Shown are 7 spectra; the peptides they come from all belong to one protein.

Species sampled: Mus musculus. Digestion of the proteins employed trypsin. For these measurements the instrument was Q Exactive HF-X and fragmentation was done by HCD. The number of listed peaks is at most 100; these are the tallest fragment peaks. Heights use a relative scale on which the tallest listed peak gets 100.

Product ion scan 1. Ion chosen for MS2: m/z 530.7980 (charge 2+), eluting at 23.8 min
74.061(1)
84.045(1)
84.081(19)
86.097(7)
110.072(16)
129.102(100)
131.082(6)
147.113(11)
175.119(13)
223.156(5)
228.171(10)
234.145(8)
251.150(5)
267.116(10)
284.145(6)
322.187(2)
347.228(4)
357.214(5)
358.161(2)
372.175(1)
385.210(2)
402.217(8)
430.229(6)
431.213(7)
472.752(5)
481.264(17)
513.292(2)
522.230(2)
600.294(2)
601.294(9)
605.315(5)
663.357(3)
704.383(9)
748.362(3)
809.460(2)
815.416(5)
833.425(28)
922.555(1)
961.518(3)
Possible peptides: {"VKEVEELSK": 0.99}
Marked peaks:
84.045 → E-H2O immonium
84.081 → K-NH3 immonium
86.097 → L/I immonium
129.102 → y1-H2O
147.113 → y1
228.171 → b2
234.145 → y2
347.228 → y3
357.214 → b3
358.161 → int EVE
372.175 → int EEL
472.752 → y8-NH3++
481.264 → y8++
605.315 → y5
704.383 → y6
815.416 → y7-H2O
833.425 → y7
961.518 → y8

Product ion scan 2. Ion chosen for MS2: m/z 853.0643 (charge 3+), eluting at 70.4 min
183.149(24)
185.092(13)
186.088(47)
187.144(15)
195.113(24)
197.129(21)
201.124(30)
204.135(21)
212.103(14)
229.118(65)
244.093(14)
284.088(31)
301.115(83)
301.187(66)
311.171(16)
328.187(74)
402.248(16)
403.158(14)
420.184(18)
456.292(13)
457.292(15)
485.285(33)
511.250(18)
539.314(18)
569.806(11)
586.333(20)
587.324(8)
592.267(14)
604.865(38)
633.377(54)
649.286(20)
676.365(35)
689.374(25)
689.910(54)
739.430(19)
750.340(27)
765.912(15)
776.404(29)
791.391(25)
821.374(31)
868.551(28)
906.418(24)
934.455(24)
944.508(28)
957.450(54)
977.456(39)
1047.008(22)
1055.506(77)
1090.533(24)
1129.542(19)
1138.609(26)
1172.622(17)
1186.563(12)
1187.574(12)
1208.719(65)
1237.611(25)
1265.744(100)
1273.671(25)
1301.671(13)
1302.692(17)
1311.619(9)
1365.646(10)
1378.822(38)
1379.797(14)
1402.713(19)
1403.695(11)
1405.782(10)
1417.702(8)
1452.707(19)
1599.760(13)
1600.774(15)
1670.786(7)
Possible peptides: {"GQDFPVNEAFSQFLADDHHQVR": 0.99}
Marked peaks:
186.088 → b2
284.088 → b3-NH3
301.115 → b3
311.171 → int PVN
402.248 → y3
511.250 → int PVNEA
539.314 → y4
676.365 → y5
791.391 → y6
906.418 → y7
957.450 → y16++
977.456 → y8
1047.008 → y18-NH3++
1055.506 → y18++
1090.533 → y9
1186.563 → y20++
1237.611 → y10
1365.646 → y11
1452.707 → y12
1599.760 → y13
1600.774 → y13 iso1
1670.786 → y14

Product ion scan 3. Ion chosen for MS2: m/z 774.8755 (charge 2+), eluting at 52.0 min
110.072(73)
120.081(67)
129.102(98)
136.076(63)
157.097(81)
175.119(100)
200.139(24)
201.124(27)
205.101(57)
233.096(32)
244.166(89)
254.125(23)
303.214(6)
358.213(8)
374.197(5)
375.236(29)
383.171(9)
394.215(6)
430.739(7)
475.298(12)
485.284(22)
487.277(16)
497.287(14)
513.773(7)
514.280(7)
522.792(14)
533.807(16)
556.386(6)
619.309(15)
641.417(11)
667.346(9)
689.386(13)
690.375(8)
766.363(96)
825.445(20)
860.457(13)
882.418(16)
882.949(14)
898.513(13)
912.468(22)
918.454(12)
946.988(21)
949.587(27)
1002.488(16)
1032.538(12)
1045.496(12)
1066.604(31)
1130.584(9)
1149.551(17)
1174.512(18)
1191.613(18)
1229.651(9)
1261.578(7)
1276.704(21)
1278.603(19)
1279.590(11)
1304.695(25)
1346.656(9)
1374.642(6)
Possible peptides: {"NREFSTFYESLR": 0.99}
Marked peaks:
120.081 → F immonium
136.076 → Y immonium
175.119 → y1
254.125 → b2-NH3
358.213 → y3-NH3
375.236 → y3
383.171 → b3-NH3
667.346 → y5
766.363 → precursor-NH3++
882.418 → b7
1002.488 → y8
1149.551 → y9
1174.512 → b9
1261.578 → y10-NH3
1278.603 → y10
1374.642 → b11

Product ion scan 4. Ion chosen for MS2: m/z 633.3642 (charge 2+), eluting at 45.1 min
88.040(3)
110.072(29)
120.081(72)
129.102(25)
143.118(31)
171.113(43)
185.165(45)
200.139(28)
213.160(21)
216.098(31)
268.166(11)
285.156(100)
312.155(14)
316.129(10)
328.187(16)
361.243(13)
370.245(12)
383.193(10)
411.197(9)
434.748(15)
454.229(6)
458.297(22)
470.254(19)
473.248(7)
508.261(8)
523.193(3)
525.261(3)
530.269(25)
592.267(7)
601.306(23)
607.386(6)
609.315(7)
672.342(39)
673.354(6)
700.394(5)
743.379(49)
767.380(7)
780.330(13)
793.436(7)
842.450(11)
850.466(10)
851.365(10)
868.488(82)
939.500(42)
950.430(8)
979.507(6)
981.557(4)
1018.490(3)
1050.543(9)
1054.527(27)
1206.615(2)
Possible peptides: {"GINIPANQPITK": 0.99}
Marked peaks:
129.102 → y1-H2O
143.118 → a2
171.113 → b2
285.156 → b3
361.243 → y3
411.197 → int PANQ
434.748 → y8++
458.297 → y4
700.394 → y6
868.488 → y8
Probably mixed in: LVDPVAAAGGPGSR, charge 2, m/z 633.84; its peaks: b2 213.160, b3 328.187, y5 473.248, y6 530.269, y7 601.306, y8 672.342, y9 743.379, y10 842.450, y11 939.500, y12 1054.527

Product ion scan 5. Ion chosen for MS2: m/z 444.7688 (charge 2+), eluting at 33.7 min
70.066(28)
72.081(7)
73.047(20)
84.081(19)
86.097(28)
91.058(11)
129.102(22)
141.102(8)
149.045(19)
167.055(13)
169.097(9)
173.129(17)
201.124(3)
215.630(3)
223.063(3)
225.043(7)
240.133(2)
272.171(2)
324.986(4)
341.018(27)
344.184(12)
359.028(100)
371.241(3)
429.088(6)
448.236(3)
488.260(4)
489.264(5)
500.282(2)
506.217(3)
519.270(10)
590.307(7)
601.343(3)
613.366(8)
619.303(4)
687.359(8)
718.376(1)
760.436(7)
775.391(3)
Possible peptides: {"KFLEVPR": 0.99}
Marked peaks:
70.066 → P immonium
72.081 → V immonium
84.081 → K-NH3 immonium
86.097 → L/I immonium
272.171 → y2
371.241 → y3
500.282 → y4
613.366 → y5
760.436 → y6

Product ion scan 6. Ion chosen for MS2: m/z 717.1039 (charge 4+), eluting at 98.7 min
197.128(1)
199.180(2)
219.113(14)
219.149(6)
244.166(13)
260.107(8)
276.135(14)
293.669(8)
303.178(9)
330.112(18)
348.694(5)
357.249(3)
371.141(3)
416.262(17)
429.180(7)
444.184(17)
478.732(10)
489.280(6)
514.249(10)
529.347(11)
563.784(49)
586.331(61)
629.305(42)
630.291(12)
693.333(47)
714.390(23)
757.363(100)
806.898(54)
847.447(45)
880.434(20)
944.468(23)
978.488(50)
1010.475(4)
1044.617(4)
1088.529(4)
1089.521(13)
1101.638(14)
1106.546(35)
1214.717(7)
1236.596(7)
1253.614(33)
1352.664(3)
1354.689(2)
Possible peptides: {"GRDDLRQDAVMQQVFQMCNTLLQR": 0.99}
Marked peaks:
260.107 → int MQ
276.135 → int FQ
303.178 → y2
416.262 → y3
444.184 → b4
478.732 → b8++
514.249 → b9++
529.347 → y4
563.784 → b10++
629.305 → b11++
693.333 → b12++
757.363 → b13++
806.898 → b14++
847.447 → y7
880.434 → b15++
944.468 → b16++
978.488 → y8
1010.475 → b9-NH3
1088.529 → y9-H2O
1089.521 → y9-NH3
1106.546 → y9
1236.596 → y10-NH3
1253.614 → y10

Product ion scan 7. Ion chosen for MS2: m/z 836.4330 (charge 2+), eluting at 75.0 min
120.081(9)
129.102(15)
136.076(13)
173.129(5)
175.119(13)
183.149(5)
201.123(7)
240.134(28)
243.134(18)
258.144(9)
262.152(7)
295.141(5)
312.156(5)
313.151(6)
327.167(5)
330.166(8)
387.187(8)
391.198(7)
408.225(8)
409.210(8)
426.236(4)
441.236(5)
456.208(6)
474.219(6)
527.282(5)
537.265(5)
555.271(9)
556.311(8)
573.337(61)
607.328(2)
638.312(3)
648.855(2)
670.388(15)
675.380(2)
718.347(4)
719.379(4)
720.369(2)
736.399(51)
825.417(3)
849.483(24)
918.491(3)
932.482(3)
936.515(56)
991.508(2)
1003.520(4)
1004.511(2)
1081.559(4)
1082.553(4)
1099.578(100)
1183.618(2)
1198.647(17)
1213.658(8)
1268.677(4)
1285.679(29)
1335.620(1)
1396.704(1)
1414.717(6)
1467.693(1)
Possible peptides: {"GSLESVYSLYPTLSR": 0.99}
Marked peaks:
136.076 → Y immonium
173.129 → int SL-CO
175.119 → y1
201.123 → int SL
240.134 → b3-H2O
243.134 → int LE
258.144 → b3
262.152 → y2
312.156 → int SLE-H2O
330.166 → int SLE
387.187 → b4
456.208 → b5-H2O
474.219 → b5
556.311 → y5-NH3
573.337 → y5
718.347 → b7-H2O
719.379 → y6-NH3
736.399 → y6
849.483 → y7
936.515 → y8
1081.559 → y9-H2O
1082.553 → y9-NH3
1099.578 → y9
1198.647 → y10
1285.679 → y11
1396.704 → y12-H2O
1414.717 → y12

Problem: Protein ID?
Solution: Serine-protein kinase ATM (Atm, Q62388).